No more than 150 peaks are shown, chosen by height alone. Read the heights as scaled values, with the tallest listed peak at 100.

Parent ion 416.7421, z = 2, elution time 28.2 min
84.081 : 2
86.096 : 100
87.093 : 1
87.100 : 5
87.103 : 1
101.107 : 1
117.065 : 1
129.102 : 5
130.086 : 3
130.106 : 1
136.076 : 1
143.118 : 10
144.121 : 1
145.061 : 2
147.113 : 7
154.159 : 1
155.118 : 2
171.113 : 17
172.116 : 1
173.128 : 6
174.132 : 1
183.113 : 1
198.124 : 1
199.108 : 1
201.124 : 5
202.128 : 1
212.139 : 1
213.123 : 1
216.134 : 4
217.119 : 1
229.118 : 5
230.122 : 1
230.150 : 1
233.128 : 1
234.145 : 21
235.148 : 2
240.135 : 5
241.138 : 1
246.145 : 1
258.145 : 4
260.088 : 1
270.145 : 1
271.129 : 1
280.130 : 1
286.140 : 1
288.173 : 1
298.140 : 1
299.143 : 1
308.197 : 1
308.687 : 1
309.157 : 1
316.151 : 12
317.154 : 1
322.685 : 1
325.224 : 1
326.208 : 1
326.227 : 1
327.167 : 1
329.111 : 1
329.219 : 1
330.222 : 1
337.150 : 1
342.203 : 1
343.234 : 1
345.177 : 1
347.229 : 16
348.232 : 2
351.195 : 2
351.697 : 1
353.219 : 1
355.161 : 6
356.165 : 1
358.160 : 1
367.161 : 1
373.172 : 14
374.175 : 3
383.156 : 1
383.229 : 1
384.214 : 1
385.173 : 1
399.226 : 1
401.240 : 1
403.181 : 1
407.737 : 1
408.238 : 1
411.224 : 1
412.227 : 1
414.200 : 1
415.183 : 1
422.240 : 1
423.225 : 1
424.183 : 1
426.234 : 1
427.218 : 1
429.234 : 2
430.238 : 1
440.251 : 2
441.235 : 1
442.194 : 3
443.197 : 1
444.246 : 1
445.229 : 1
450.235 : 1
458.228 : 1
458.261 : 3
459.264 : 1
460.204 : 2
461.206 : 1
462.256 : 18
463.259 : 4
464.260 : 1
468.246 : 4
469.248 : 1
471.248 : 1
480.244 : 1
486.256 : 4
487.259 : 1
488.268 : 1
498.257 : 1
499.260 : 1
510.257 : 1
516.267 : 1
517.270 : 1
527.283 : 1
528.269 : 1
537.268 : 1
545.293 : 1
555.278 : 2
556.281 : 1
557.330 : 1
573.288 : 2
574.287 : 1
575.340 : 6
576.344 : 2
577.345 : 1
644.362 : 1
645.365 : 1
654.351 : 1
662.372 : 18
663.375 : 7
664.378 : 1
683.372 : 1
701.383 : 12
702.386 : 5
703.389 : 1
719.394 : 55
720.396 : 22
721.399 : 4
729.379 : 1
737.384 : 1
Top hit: LGSIDLSK
Confidence: very high
Mods: none | Formula: C36H65N9O13 | Intensity explained: 89% | Bonds covered: 7 of 7 | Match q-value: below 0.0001 | Measured neutral mass: 831.470 Da
Assignments:
147.113 y1
234.145 y2
347.229 y3
462.256 y4
575.340 y5
288.173 y5²⁺
662.372 y6
719.394 y7
171.113 b2
258.145 b3
486.256 b5
129.102 y1-H2O
130.086 y1-NH3
216.134 y2-H2O
217.119 y2-NH3
329.219 y3-H2O
444.246 y4-H2O
445.229 y4-NH3
557.330 y5-H2O
644.362 y6-H2O
322.685 y6-H2O²⁺
701.383 y7-H2O
351.195 y7-H2O²⁺
240.135 b3-H2O
353.219 b4-H2O
468.246 b5-H2O
143.118 a2
230.150 a3
458.261 a5
407.737 prec-H2O²⁺
117.065 int. GS-CO
145.061 int. GS
173.128 int. SI-CO
183.113 int. SI-H2O
201.124 int. SI
229.118 int. ID
298.140 int. SID-H2O
316.151 int. SID
342.203 int. IDL
373.172 int. GSID
429.234 int. SIDL
84.081 immonium K-NH3
86.096 immonium L/I
101.107 immonium K
87.100 immonium L/I iso1
130.106 y1-H2O iso1
144.121 a2 iso1
172.116 b2 iso1
174.132 int. SI-CO iso1
202.128 int. SI iso1
230.122 int. ID iso1
235.148 y2 iso1
241.138 b3-H2O iso1
299.143 int. SID-H2O iso1
317.154 int. SID iso1
330.222 y3-H2O iso1
348.232 y3 iso1
351.697 y7-H2O²⁺ iso1
374.175 int. GSID iso1
408.238 prec-H2O²⁺ iso1
430.238 int. SIDL iso1
459.264 a5 iso1
463.259 y4 iso1
464.260 y4 iso2
469.248 b5-H2O iso1
487.259 b5 iso1
576.344 y5 iso1
577.345 y5 iso2
645.365 y6-H2O iso1
663.375 y6 iso1
664.378 y6 iso2
702.386 y7-H2O iso1
703.389 y7-H2O iso2
720.396 y7 iso1
721.399 y7 iso2

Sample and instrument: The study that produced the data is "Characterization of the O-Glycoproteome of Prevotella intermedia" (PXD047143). This sample is of Prevotella intermedia ATCC 25611 = DSM 20706 origin. Enzymatic digestion was performed using trypsin. Source instrument: Orbitrap Fusion Lumos.